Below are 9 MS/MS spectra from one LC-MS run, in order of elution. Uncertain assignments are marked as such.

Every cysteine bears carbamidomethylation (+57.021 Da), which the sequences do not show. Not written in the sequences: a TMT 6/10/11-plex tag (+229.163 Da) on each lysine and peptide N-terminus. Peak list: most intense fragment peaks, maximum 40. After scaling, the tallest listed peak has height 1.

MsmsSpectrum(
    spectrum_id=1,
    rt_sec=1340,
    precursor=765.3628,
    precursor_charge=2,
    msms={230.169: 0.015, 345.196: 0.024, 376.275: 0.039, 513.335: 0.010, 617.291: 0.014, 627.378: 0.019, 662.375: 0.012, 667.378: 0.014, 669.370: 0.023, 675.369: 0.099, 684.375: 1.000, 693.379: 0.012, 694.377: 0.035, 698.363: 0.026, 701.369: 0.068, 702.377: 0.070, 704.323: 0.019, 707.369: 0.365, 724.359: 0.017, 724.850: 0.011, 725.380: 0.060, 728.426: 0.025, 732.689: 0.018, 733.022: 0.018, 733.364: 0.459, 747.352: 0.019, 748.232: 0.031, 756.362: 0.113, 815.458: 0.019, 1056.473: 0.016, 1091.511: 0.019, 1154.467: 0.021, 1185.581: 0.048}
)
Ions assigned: 376.275 y1+ +K, 513.335 y2+ +H, 627.378 y4+ +GG, 728.426 y5+ +T, 815.458 y6+ +S, 617.291 b4-H3PO4+, 704.323 b5-H3PO4+, 1056.473 b9-H3PO4+, 733.364 prec-CH4SO++, 756.362 prec-H2O++, 230.169 intact tag
Candidate sequences:
#1 GM(ox)NS(ph)STGGHK - 0.85
#2 another sequence or form - 0.15

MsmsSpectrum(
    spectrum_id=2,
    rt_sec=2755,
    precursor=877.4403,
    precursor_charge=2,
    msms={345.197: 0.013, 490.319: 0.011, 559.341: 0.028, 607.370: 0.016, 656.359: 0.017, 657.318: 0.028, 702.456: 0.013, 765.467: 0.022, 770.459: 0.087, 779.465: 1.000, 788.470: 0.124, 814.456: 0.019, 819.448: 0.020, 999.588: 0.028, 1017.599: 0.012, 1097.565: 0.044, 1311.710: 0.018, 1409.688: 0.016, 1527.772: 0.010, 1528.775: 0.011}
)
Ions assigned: 490.319 y2+ +NK, 657.318 y3+ +S(ph), 1409.688 y7+, 345.197 b1+ +D, 702.456 b2+ +K, 1097.565 b5+ +S(ph)ID, 559.341 y3-H3PO4+, 1311.710 y7-H3PO4+, 656.359 y7-H3PO4++, 999.588 b5-H3PO4+
Candidate sequences:
#1 DKS(ph)IDS(ph)NK - 0.90

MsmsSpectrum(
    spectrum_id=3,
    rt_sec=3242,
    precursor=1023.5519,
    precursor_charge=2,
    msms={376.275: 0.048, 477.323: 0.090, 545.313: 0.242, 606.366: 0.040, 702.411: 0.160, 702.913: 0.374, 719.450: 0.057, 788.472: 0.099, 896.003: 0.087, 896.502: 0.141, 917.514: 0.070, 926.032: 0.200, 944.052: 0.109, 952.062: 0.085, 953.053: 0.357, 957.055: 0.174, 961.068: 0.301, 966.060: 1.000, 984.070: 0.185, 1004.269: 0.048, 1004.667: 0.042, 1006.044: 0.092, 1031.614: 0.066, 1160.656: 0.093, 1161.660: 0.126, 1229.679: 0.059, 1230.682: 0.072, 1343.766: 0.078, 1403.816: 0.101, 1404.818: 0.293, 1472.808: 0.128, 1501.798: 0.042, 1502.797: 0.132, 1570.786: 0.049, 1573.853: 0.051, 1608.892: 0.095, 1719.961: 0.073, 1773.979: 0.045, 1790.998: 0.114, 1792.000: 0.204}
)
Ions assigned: 376.275 y1+ +K, 477.323 y2+ +T, 606.366 y3+ +E, 719.450 y4+ +I, 1501.798 y8+, 545.313 b3+ +TVD, 1031.614 b5+ +KE, 1160.656 b6+ +E, 788.472 y5-H3PO4+, 917.514 y6-H3PO4+, 1403.816 y8-H3PO4+, 1229.679 b7-H3PO4+, 1161.660 b6+ isotope, 1230.682 b7-H3PO4+ isotope
Candidate sequences:
#1 TVDKEES(ph)IETK - 0.99

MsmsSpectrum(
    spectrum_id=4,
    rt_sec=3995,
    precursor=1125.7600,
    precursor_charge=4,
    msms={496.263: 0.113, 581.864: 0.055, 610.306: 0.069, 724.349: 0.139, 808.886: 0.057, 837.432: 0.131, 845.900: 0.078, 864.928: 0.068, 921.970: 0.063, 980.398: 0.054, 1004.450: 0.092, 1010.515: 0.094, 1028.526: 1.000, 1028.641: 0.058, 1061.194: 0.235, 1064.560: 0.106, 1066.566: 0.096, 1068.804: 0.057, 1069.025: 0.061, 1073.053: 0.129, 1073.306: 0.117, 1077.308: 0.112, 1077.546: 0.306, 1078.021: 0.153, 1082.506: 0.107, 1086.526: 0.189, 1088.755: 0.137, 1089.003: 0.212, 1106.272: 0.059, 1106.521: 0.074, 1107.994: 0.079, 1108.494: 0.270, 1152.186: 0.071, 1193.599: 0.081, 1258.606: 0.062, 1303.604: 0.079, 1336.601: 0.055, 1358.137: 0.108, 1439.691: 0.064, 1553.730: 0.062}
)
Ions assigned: 496.263 y4+, 610.306 y5+ +N, 724.349 y6+ +N, 837.432 y7+ +I, 1064.560 y9+ +NI, 1193.599 y10+ +E, 1004.450 b7+, 864.928 b13++, 1086.526 b17++, 1078.021 b17-NH3++
Candidate sequences:
#1 NESNTNDRNNNIILNTDQTNS(ph)EHNNMENIINNPSHR - 0.65
#2 NESNTNDRNNNIILNTDQT(ph)NSEHNNMENIINNPSHR - 0.20
#3 another sequence or form - 0.15
The site of the modification is ambiguous.

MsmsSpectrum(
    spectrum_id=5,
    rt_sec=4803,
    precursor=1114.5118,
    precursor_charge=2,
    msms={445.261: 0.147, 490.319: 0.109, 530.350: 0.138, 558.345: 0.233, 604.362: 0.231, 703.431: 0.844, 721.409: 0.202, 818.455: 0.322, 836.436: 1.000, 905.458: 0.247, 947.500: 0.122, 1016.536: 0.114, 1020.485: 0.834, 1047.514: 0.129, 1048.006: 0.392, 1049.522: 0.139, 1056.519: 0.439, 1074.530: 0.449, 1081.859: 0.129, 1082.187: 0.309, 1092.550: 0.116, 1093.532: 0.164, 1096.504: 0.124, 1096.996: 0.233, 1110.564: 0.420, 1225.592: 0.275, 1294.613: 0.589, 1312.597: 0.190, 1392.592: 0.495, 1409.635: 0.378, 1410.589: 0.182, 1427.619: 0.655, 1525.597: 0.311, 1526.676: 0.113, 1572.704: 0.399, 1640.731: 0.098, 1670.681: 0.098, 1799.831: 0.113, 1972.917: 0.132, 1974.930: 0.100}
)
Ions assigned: 490.319 y2+ +NK, 604.362 y3+ +N, 703.431 y4+ +V, 818.455 y5+ +D, 947.500 y6+ +E, 1110.564 y7+ +Y, 1225.592 y8+ +D, 1392.592 y9+ +S(ph), 1670.681 y11+ +YD, 445.261 b2+ +TN, 558.345 b3+ +I, 721.409 b4+ +Y, 836.436 b5+ +D, 1525.597 b10+, 1092.550 y7-H2O+, 1093.532 y7-NH3+, 1294.613 y9-H3PO4+, 1409.635 y10-H3PO4+, 1572.704 y11-H3PO4+, 1799.831 y13-H3PO4+, 905.458 b6-H3PO4+, 1020.485 b7-H3PO4+, 1312.597 b9-H3PO4+, 1427.619 b10-H3PO4+, 1526.676 b11-H3PO4+, 1640.731 b12-H3PO4+, 530.350 a3+
Candidate sequences:
#1 TNIYDS(ph)DYEDVNNK - 0.99

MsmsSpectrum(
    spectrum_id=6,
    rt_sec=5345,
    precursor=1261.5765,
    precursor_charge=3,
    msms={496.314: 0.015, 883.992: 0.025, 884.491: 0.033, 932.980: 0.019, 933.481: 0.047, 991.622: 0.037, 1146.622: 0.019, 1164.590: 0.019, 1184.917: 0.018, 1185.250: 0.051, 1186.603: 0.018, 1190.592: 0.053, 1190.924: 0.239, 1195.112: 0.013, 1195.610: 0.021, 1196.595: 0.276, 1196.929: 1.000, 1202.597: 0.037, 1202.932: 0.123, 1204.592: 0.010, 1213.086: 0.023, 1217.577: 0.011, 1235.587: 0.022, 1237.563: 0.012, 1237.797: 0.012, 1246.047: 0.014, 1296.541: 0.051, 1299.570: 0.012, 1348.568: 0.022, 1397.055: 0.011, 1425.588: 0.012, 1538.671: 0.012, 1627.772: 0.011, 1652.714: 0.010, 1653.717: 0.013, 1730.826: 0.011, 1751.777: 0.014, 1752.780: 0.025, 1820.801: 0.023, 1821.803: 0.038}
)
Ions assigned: 991.622 y4+, 496.314 y4++, 932.980 y11++, 1296.541 b9+, 1425.588 b10+ +E, 1538.671 b11+ +L, 1652.714 b12+ +N, 1751.777 b13+ +V, 883.992 y11-H3PO4++, 1195.112 y16-H3PO4++, 1235.587 y16-NH3++, 1820.801 b14-H3PO4+, 884.491 y11-H3PO4++ isotope, 1195.610 y16-H3PO4++ isotope, 1653.717 b12+ isotope, 1752.780 b13+ isotope, 1821.803 b14-H3PO4+ isotope
Candidate sequences:
#1 SDFNNENMDELNVS(ph)PT(ph)HTEIDKEEK - 0.50
#2 SDFNNENMDELNVS(ph)PTHT(ph)EIDKEEK - 0.40
The site of the modification is ambiguous.

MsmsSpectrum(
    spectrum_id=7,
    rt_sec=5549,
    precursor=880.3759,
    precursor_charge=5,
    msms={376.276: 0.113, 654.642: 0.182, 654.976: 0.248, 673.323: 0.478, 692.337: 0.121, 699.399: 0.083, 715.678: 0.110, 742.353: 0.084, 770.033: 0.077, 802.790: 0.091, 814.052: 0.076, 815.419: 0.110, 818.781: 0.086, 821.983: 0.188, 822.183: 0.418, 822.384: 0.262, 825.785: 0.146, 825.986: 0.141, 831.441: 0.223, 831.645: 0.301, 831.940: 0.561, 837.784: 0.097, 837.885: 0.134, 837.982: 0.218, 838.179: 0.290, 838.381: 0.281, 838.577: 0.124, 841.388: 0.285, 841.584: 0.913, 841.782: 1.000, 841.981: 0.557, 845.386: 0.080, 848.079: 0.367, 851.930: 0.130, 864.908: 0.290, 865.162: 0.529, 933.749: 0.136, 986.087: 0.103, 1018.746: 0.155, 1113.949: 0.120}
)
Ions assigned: 376.276 y1+ +K, 699.399 y4+ +GHE, 673.323 b9++, 654.642 b14+++, 692.337 b15+++ +I, 654.976 b14+++ isotope
Candidate sequences:
#1 DNIRDNICDHHLNDIS(ph)YNDEDS(ph)QDTYFGHEK - 0.25
#2 DNIRDNICDHHLNDIS(ph)YNDEDSQDT(ph)YFGHEK - 0.10
#3 DNIRDNICDHHLNDISYNDEDS(ph)QDT(ph)YFGHEK - 0.10
#4 another sequence or form - 0.55
The site of the modification is ambiguous.

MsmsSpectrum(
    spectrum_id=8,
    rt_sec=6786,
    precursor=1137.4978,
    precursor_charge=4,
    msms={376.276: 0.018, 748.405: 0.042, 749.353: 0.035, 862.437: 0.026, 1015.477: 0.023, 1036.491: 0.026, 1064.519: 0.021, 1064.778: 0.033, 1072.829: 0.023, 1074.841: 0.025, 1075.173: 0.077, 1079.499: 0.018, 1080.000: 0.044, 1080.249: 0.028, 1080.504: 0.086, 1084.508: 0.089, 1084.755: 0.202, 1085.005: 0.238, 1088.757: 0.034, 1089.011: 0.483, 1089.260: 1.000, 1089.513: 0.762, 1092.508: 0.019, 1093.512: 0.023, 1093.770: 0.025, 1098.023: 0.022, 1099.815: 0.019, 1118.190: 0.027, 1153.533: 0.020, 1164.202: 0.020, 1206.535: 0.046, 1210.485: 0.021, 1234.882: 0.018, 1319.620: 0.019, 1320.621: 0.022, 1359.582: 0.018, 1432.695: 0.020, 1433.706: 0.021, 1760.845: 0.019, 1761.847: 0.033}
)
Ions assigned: 376.276 y1+ +K, 748.405 y4+ +ENE, 749.353 b5+, 862.437 b6+ +I, 1206.535 b9+ +NDD, 1319.620 b10+ +L, 1432.695 b11+ +I, 1760.845 b14+ +NVD, 1079.499 b17++ +MHE, 1080.000 b17++ isotope, 1080.504 b17++ 2nd isotope, 1320.621 b10+ isotope, 1433.706 b11+ isotope, 1761.847 b14+ isotope
Candidate sequences:
#1 SETSDINDDLINVDMHEFSNNEKDES(ph)S(ph)DENEK - 0.30
#2 SETSDINDDLINVDMHEFS(ph)NNEKDES(ph)SDENEK - 0.30
#3 SETSDINDDLINVDMHEFS(ph)NNEKDESS(ph)DENEK - 0.30
The site of the modification is ambiguous.

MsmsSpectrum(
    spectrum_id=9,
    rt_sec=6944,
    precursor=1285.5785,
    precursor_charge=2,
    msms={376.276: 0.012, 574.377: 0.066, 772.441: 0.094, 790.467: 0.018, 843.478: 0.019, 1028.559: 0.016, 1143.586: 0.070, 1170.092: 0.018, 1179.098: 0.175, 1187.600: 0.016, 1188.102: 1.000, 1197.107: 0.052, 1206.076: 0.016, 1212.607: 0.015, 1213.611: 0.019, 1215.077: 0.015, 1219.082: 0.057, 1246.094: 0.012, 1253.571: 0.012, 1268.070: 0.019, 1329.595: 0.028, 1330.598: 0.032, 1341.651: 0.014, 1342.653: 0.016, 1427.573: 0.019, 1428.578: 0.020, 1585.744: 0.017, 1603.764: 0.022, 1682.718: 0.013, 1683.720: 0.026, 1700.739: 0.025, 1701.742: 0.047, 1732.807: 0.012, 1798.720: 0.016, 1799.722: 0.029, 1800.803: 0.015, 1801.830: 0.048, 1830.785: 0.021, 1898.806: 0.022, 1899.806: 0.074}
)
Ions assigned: 376.276 y1+ +K, 574.377 y3+ +PT, 1427.573 y9+, 1798.720 y13+, 772.441 b5+, 843.478 b6+ +A, 1028.559 b8+ +GQ, 1143.586 b9+ +D, 1682.718 b13+, 790.467 y5-H3PO4+, 1329.595 y9-H3PO4+, 1700.739 y13-H3PO4+, 1212.607 b10-H3PO4+, 1341.651 b11-H3PO4+, 1898.806 b15-H3PO4+, 1213.611 b10-H3PO4+ isotope, 1330.598 y9-H3PO4+ isotope, 1342.653 b11-H3PO4+ isotope, 1428.578 y9+ isotope, 1683.720 b13+ isotope, 1701.742 y13-H3PO4+ isotope, 1799.722 y13+ isotope
Candidate sequences:
#1 LLNSDAGQDS(ph)ENEFS(ph)PTK - 0.99

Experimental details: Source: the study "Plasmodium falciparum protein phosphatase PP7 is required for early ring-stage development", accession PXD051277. In terms of species, the sample is from Plasmodium falciparum 3D7. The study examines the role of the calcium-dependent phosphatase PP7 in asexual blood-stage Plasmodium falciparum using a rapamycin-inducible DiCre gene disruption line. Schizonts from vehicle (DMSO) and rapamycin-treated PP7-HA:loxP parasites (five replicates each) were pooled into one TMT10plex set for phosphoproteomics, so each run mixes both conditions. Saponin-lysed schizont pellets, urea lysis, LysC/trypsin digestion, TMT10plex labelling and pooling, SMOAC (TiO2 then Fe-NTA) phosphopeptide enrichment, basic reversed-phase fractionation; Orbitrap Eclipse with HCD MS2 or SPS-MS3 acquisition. Conditions of this sample: strain: 3D7 DiCre PP7-HA:loxP; material: schizonts (saponin-lysed parasite pellet); medium: RPMI 1640 with Albumax II in human erythrocytes; extract: SMOAC phosphopeptide enrichment, basic reversed-phase fractionation; tmt channels: vehicle (DMSO) vs rapamycin-induced PP7 disruption, 5 each; fraction: fraction 4. enzyme=trypsin. For these measurements the instrument was Orbitrap Eclipse and fragmentation was done by CID.